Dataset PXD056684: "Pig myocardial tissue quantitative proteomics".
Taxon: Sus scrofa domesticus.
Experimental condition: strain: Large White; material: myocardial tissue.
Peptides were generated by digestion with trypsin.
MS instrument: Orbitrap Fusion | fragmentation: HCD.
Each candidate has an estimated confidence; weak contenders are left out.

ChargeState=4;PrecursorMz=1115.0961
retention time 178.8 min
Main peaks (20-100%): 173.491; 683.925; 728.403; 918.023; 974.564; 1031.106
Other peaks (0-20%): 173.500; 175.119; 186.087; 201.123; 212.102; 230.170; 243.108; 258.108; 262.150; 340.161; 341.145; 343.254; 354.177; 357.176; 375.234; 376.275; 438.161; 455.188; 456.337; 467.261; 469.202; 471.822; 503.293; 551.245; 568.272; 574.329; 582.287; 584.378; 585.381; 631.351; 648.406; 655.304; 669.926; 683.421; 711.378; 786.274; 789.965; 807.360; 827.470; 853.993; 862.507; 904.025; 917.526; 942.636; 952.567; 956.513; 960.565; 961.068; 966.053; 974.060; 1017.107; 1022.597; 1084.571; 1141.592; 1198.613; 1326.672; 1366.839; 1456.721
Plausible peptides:
- [TMT6plex]-LIEK[TMT6plex]PQQAPDQQLLPNQDLSSTVEGAGGQEVPGAGALSR: almost certain
Precursor error: -1.1 ppm; Matched intensity: 85%; Precursor neutral mass: 4456.355 Da; Order not fixed by the main ion series: P5-Q6, P9-D10, P15-E24, G25-A26, G35-A36
Peak labels:
175.119 y1+
186.087 int GQ
201.123 int LS
212.102 int PN
230.170 whole tag
243.108 int NQ
258.108 int QE
262.150 y2+
340.161 int PNQ
341.145 int PDQ
343.254 b1+
354.177 int PQQ
357.176 int QDL
375.234 y3+
455.188 int PNQD
456.337 b2+
467.261 int PGAGAL
469.202 int PDQQ
471.822 b4++
503.293 y5+
568.272 int PNQDL
574.329 y6+
582.287 int PDQQL
584.378 b6++
585.381 b3+
631.351 y7+
648.406 b7++
655.304 int PNQDLS
683.925 b8++
711.378 y8-NH3+
728.403 y8+
789.965 b10++
827.470 y9+
853.993 b11++
918.023 b12++
942.636 b4+
956.513 y10+
966.053 b13-NH3++
974.564 b13++
1022.597 b14-NH3++
1031.106 b14++
1084.571 y11+
1141.592 y12+
1198.613 y13+
1326.672 y15+
1366.839 b8+